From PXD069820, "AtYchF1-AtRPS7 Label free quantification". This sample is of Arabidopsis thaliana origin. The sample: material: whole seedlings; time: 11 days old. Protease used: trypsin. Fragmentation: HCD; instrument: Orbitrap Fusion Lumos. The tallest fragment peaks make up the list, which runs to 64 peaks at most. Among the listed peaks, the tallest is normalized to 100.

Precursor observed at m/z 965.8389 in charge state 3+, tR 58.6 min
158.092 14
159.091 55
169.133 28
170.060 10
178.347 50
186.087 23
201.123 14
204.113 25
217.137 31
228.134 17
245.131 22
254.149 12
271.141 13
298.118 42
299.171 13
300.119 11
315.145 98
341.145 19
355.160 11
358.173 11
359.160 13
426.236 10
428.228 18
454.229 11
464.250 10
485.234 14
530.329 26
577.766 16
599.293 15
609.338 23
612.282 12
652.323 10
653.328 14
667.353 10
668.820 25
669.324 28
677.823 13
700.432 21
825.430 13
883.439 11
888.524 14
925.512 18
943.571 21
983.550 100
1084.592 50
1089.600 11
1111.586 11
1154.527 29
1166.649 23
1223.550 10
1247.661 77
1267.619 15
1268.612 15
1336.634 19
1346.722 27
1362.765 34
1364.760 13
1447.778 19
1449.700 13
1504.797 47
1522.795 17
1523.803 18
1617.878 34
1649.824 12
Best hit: LMTSELSGNVIDIC(+57.02)PVGALTSKPFAFK (low)
Measured neutral mass: 2894.495 Da
Fragment assignments:
| m/z | ion |
|---|---|
| 1504.797 | y14-H2O |
| 1362.765 | y13 |
| 1617.878 | y15-H2O |
| 217.137 | a2 |
| 1166.649 | y11 |
| 609.338 | y5 |
| 245.131 | b2 |
| 925.512 | y8 |
| 1523.803 | y14 M+1 |
| 1522.795 | y14 |